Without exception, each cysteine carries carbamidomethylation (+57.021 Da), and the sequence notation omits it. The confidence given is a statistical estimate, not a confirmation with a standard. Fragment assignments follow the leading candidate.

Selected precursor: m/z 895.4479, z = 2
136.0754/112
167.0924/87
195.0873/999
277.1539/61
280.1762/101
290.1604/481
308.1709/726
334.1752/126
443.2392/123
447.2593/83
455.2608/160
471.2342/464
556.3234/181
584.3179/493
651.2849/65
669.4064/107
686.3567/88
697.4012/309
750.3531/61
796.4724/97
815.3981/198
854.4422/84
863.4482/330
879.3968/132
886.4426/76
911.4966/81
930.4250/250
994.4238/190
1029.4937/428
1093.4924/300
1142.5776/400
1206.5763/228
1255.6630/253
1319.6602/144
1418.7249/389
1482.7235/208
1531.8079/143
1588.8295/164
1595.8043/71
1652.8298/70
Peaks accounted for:
y6+	651.2849
y7+ +V	750.3531
y8+ +E	879.3968
y9+ +D	994.4238
y10+ +V	1093.4924
y11+ +I	1206.5763
y12+ +L	1319.6602
y13+ +Y	1482.7235
y14+ +I	1595.8043
y15+ +G	1652.8298
b2+ +HG	195.0873
b3+ +I	308.1709
b4+ +Y	471.2342
b5+ +L	584.3179
b6+ +I	697.4012
b7+ +V	796.4724
b8+ +D	911.4966
y7-CH4SO+	686.3567
y8-CH4SO+	815.3981
y9-CH4SO+	930.4250
y10-CH4SO+	1029.4937
y11-CH4SO+	1142.5776
y12-CH4SO+	1255.6630
y13-CH4SO+	1418.7249
y14-CH4SO+	1531.8079
y15-CH4SO+	1588.8295
b3-H2O+	290.1604
a2+	167.0924
a3+	280.1762
a4+	443.2392
a5+	556.3234
a6+	669.4064
p-CH4SO++	863.4482
p-H2O++	886.4426
internal IY	277.1539
internal GIY	334.1752
internal GIYL	447.2593
immonium Y	136.0754
Sequences that fit: {"HGIYLIVDEVQSGM[Oxidation]GR": "confident, 99%"}
Modifications: oxidation on M14; Chemical formula: C77H124N22O25S; Calculated mass: 1788.8829 Da; Share of listed intensity explained: 97%; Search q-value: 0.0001; Protein's organism: Coprothermobacter proteolyticus; Order not shown by the fragments: Q11-R16

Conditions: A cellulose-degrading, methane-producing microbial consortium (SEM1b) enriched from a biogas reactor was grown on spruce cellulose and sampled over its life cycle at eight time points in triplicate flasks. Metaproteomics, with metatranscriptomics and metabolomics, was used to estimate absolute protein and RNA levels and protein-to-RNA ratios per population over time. For digestion, trypsin was used. Which instrument and fragmentation? Q Exactive and HCD.